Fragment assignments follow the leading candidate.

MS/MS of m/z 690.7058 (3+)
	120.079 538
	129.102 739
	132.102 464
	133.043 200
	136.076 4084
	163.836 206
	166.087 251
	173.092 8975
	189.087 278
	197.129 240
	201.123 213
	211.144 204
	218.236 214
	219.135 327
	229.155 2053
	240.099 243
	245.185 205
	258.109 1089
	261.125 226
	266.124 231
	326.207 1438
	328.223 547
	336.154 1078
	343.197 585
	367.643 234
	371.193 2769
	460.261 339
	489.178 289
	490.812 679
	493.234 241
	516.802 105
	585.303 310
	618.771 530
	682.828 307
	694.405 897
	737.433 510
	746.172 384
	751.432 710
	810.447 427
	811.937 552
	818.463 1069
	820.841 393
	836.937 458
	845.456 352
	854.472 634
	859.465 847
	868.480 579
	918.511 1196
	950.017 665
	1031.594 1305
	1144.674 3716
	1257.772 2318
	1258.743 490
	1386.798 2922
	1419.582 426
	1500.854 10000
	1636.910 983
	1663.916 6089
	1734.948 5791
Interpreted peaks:
1500.854: b14
173.092: y2
1663.916: b15
1734.948: b16
136.076: imm. Y
1144.674: b11
1386.798: b13
1257.772: b12
1031.594: b10
918.511: b9
336.154: y3
859.465: b16-NH3 2+
266.124: int. HQ
Top hit: KPGSGIIHQIILENYAYPG 0.99
Mods: none; Elemental formula: C96H148N24O27; Precursor error: +0.5 ppm; Matched intensity: 65%; Bonds covered: 9 of 18; Precursor neutral mass: 2069.096 Da

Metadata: Sampled organism(s): Homo sapiens. The sample: strain: C1R.B*07:02; material: B-lymphoblastoid cells; genotype: transfected with HLA-B*07:02; treatment: uninfected; extract: HLA class I peptides immunopurified with W6/32 antibody; fraction: pool 8. The spectra come from peptides that were not subjected to protease digestion. Instrument: Q Exactive.